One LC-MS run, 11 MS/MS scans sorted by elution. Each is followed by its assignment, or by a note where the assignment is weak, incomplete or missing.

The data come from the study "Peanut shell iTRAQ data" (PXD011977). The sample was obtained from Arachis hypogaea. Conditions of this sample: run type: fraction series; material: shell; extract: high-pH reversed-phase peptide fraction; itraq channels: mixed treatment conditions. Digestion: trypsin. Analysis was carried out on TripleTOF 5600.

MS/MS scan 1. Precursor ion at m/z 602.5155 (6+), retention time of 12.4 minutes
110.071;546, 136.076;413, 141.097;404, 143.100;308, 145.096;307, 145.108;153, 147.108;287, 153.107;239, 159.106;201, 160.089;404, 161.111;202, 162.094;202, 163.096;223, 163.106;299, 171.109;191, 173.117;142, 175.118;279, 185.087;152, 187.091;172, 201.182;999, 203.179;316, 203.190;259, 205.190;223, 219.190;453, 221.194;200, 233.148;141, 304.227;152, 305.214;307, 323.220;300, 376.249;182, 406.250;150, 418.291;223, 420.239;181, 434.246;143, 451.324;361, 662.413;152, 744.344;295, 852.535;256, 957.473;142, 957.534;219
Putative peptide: unknown

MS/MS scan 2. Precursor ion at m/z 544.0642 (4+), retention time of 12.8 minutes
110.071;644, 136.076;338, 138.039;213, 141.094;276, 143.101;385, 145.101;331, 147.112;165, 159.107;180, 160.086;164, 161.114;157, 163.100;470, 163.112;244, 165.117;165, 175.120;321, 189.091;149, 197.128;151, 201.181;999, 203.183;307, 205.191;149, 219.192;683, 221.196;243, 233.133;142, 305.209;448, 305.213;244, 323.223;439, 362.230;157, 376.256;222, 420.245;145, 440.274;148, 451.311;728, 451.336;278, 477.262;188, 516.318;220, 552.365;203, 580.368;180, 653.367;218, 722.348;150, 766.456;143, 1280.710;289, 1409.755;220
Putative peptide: [+304.2054]-GNSAK[+304.2054]PEDLHDIIR (moderate)
Fragment assignments: 110.071: imm(H), 175.120: y1, 305.213: tag ion, 362.230: b1, 516.318: y4, 653.367: y5, 766.456: y6

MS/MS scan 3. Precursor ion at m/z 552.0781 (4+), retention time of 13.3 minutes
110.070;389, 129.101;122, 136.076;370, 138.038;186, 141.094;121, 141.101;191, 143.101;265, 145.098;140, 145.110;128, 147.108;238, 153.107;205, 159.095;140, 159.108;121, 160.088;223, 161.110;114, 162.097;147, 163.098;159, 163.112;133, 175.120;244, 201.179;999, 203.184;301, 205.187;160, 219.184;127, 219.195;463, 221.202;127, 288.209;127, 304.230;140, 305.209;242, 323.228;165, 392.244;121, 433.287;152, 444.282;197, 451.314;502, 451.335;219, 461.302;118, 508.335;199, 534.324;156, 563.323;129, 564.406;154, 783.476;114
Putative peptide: unidentified

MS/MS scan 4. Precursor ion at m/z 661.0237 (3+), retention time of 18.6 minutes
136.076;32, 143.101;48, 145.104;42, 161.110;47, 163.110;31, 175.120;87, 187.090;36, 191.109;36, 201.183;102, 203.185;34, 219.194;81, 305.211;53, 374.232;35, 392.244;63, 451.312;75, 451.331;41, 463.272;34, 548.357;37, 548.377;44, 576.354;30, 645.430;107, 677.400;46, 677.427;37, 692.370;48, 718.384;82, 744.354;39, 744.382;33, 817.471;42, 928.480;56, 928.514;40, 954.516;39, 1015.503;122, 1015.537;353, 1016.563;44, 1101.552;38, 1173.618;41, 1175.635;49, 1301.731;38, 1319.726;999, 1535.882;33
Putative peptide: not identified

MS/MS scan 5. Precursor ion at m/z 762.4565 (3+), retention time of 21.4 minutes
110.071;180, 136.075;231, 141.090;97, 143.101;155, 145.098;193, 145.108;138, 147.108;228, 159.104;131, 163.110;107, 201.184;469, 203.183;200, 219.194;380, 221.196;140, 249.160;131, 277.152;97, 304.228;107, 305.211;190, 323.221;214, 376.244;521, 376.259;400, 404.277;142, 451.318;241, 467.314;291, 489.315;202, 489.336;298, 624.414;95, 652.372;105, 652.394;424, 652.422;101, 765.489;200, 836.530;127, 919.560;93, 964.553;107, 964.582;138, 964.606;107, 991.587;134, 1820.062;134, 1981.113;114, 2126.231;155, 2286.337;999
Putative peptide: [+304.2054]-ATPLFVESPSVRVFK[+304.2054] (very low) or [+304.2054]-AAEERAAALK[+304.2054]ASGK[+304.2054] (very low)
More than one sequence is compatible with the scan.
Fragment assignments (top candidate): 305.211: tag ion, 376.244: b1, 451.318: y1, 836.530: y4-NH3

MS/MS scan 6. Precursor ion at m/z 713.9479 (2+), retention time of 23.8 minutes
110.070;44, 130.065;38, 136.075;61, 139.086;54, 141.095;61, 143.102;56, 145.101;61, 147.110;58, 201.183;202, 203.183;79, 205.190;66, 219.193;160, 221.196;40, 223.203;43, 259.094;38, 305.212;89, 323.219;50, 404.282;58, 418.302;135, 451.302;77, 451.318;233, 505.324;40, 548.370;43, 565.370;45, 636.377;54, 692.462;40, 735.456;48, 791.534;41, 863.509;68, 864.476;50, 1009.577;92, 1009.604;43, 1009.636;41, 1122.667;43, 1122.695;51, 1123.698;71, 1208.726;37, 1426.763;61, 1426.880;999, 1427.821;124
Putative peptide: [+304.2054]-LSMVQLK[+304.2054] (high)
Fragment assignments: 305.212: tag ion, 418.302: b1, 451.318: y1, 505.324: b2, 636.377: b3, 692.462: y3, 791.534: y4, 863.509: b5, 1009.604: y6

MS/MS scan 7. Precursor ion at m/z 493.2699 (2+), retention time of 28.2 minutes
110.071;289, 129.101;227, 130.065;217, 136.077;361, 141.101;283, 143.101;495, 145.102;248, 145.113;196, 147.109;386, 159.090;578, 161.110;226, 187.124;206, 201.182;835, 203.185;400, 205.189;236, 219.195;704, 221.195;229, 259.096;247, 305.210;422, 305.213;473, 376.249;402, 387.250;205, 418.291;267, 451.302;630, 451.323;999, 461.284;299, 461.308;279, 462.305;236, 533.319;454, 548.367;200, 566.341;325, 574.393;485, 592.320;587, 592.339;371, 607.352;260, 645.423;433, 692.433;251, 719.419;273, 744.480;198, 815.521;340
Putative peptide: no reliable match

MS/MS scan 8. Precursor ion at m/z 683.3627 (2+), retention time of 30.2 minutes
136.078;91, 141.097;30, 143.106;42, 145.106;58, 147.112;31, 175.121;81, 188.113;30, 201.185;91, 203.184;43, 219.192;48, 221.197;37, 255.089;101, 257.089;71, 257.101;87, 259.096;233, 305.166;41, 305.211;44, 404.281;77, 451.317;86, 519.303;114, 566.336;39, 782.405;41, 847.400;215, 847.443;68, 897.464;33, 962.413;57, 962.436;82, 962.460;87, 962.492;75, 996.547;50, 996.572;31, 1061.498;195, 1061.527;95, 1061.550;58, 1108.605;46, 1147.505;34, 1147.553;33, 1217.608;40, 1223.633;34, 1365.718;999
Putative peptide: [+304.2054]-VDYTNFFR (moderate)
Fragment assignments: 136.078: imm(Y), 175.121: y1, 305.166: y2-NH3, 305.211: tag ion, 404.281: b1, 519.303: b2, 847.400: y6, 897.464: b5, 962.436: y7, 1365.718: precursor

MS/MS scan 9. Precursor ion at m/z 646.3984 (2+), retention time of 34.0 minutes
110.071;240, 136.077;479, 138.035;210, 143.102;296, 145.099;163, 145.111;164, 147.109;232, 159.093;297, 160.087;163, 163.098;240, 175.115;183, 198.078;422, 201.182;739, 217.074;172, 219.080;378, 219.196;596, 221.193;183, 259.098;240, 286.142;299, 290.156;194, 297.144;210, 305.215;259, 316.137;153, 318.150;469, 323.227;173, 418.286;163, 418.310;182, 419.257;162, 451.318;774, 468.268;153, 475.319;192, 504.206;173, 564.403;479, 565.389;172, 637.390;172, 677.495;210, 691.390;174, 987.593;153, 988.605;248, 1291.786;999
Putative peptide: not identified

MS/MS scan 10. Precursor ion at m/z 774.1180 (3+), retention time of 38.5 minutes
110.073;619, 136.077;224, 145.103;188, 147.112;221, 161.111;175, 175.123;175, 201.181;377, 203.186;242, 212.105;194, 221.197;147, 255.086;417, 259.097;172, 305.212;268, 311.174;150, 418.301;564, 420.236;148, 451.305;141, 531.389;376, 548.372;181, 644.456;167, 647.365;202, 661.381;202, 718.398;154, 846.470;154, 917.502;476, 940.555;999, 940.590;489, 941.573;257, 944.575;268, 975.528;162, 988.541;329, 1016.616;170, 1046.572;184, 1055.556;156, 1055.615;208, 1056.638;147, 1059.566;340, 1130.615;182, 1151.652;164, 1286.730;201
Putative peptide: [+304.2054]-LEQATGAVLVSREPNK[+304.2054] (very low)
Fragment assignments: 305.212: tag ion, 418.301: b1, 975.528: b7

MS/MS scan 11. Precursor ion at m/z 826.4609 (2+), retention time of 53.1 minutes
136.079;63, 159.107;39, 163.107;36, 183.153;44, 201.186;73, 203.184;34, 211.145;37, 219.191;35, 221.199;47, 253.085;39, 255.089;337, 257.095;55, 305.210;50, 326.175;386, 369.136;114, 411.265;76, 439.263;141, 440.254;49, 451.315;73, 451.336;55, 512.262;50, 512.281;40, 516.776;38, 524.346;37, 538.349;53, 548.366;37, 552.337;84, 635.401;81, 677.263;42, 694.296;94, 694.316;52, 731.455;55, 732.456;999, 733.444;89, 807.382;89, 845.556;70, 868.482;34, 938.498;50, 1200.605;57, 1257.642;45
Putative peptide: none found